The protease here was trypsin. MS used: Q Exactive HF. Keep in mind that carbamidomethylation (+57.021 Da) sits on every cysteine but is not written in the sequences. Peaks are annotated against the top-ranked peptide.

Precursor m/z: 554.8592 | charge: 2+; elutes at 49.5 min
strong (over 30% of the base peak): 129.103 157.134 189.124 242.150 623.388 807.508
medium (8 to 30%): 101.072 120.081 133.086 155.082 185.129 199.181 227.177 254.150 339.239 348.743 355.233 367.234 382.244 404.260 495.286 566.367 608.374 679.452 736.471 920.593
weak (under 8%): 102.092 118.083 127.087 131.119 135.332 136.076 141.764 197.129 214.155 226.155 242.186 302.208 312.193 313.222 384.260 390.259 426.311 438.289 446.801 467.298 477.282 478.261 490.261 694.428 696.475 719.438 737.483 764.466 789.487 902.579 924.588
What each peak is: 189.124 (y2 +LG), 302.208 (y3 +I), 924.588 (y9), 185.129 (b2 +AL), 313.222 (b3 +K), 467.298 (b5 +PG), 566.367 (b6 +V), 679.452 (b7 +I), 807.508 (b8 +Q), 404.260 (b8++), 920.593 (b9 +I), 902.579 (b9-H2O), 157.134 (a2), 254.150 (internal-PGV), 339.239 (internal-LKP), 355.233 (internal-IQI), 367.234 (internal-PGVI), 382.244 (internal-KPGV), 608.374 (internal-PGVIQI), 101.072 (imm. Q)
Likeliest peptide: ALKPGVIQILG [confident]
Mods: none; Formula: C52H93N13O13; Mass error: +2.0 ppm; Matched intensity: 52%; Backbone bonds with an ion: 7 of 10; Precursor neutral mass: 1107.704 Da; Specificity: one end was not made by the enzyme; Stretches of unproven order: A1-L2, P4-G5, L10-G11